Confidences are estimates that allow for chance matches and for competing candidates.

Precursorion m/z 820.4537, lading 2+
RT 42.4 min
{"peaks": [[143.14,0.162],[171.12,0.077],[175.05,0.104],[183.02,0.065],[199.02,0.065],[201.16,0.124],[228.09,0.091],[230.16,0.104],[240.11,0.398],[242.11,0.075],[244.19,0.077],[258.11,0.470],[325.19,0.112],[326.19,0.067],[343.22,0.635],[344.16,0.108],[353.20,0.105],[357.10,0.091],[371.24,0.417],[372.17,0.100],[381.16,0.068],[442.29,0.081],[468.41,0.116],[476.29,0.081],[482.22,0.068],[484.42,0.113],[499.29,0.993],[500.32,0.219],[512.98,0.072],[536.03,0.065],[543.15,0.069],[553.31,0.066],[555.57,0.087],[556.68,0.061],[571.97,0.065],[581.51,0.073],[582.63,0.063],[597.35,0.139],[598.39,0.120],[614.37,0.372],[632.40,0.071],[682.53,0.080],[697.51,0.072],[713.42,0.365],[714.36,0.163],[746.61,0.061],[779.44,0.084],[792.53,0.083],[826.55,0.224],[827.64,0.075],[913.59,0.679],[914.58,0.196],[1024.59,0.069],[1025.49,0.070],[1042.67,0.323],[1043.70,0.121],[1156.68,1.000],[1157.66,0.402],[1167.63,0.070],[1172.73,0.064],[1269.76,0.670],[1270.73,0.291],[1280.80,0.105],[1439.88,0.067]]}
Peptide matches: {"ISGIINESIVDGPGIR": "99%"}
Modifications: none
Elemental formula: C71H122N20O24
Theoretical neutral mass: 1638.8941 Da
Precursor mass error: -0.8 ppm
Protein: Anaerobic ribonucleoside-triphosphate reductase-activating protein (Ccel_0703, B8I7S5)
Residues: 7-22
Order not shown by the fragments: I1-S2, P13-I15
Fragment ions: 175.05 is y1, 183.02 is b2-H2O, 201.16 is b2, 230.16 is a3, 240.11 is b3-H2O, 258.11 is b3, 343.22 is a4, 353.20 is b4-H2O, 371.24 is b4, 372.17 is b4 13C, 442.29 is y4, 482.22 is y5-NH3, 484.42 is b5, 499.29 is y5, 500.32 is y5 13C, 512.98 is y10-H2O^2+, 581.51 is b6-NH3, 597.35 is y6-NH3, 598.39 is b6, 614.37 is y6, 713.42 is y7, 714.36 is y7 13C, 826.55 is y8, 827.64 is y8 13C, 913.59 is y9, 914.58 is y9 13C, 1024.59 is y10-H2O, 1025.49 is y10-NH3, 1042.67 is y10, 1043.70 is y10 13C, 1156.68 is y11, 1157.66 is y11 13C, 1269.76 is y12, 1270.73 is y12 13C, 1439.88 is y14

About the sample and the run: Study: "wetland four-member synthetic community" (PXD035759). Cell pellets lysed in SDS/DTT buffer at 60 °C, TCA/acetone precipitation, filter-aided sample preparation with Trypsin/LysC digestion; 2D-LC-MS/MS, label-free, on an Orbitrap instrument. Sample details: organism: Ruminiclostridium cellulolyticum + Desulfovibrio vulgaris + Methanospirillum hungatei + Methanosaeta concilii; strain: H10 + Hildenborough + JF-1 + GP6; material: cells (quad-culture cell pellet); medium: modified VM medium with 10 g/L cellulose. The digestion used trypsin. Fragment spectra were generated by HCD and measured on LTQ Orbitrap Elite. Fragments were measured at unit resolution, so match them within 0.5 m/z.